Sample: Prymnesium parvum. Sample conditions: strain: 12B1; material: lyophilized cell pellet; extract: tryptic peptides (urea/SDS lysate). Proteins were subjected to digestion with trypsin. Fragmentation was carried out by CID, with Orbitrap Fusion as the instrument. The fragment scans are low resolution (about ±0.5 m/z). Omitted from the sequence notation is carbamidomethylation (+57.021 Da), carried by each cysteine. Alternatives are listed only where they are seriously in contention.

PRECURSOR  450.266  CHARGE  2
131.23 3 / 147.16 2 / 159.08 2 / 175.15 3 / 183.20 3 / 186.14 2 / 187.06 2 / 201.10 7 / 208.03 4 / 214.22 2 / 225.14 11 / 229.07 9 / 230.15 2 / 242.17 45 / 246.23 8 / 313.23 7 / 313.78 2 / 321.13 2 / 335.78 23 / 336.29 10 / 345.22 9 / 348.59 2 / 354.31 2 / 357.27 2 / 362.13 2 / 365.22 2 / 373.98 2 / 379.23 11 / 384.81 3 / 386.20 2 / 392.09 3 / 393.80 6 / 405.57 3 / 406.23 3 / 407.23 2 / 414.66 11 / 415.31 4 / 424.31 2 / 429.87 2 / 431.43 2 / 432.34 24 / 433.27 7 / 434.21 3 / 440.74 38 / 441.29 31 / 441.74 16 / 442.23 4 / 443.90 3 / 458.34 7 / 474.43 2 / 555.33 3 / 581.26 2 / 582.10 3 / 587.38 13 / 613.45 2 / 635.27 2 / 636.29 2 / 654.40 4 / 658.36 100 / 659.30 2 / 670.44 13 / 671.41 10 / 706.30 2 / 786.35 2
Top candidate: LQAELVAR
P(correct): 99%
Modified residues: none
Monoisotopic mass: 898.5236 Da
Explained intensity: 51%
Cleavages seen: 7 of 7
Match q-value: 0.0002
Protein's organism: Prymnesium parvum
Measured neutral mass: 898.517 Da
Annotation: y6 658.36 | b2 242.17 | p-H2O++ 441.29 | y5 587.38 | b2-NH3 225.14 | y3 345.22 | y2-NH3 229.07 | y2 246.23 | b3 313.23 | y4 458.34 | y7++ 393.80 | b6 654.40 | b5 555.33 | y1 175.15 | a2 214.22 | b4-H2O 424.31 | y6 13C 659.30